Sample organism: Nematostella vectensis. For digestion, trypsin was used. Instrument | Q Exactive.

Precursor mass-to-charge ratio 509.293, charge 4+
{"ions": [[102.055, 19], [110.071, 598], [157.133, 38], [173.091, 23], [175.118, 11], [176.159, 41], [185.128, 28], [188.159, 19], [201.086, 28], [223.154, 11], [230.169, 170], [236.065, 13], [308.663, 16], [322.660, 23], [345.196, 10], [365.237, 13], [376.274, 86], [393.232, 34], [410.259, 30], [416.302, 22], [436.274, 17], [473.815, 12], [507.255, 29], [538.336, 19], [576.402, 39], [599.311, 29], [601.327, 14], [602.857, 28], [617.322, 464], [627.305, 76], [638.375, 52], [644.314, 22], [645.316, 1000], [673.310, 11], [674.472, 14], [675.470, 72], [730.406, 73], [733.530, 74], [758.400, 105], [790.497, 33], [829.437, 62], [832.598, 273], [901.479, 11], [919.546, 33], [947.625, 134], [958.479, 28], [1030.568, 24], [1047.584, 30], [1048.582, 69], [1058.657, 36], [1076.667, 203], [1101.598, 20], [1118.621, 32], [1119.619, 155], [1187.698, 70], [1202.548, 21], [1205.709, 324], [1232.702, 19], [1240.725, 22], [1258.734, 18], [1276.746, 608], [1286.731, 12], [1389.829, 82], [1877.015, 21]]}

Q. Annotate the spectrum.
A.
376.274,y1
733.530,y2
832.598,y3
947.625,y4
1076.667,y5
1205.709,y6
1276.746,y7
1389.829,y8
393.232,b1
645.316,b3
758.400,b4
829.437,b5
958.479,b6
1202.548,b8
1058.657,y5-H2O
1187.698,y6-H2O
1258.734,y7-H2O
627.305,b3-H2O
365.237,a1
617.322,a3
730.406,a4
157.133,internal-LA-CO
173.091,internal-AE-CO
185.128,internal-LA
201.086,internal-AE
102.055,immonium E
110.071,immonium H
230.169,cleaved tag

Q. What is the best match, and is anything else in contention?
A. [TMT6plex]-YDHLAEEDVK[TMT6plex]K[TMT6plex]
Assignment confidence: confident, 99%

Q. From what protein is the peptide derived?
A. Uncharacterized protein (NEMVEDRAFT_v1g233881, A7RFJ9), residues 728 to 738.

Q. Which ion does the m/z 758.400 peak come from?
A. m/z 758.400 is b4: the first 4 residues (YDHL), charge 1+.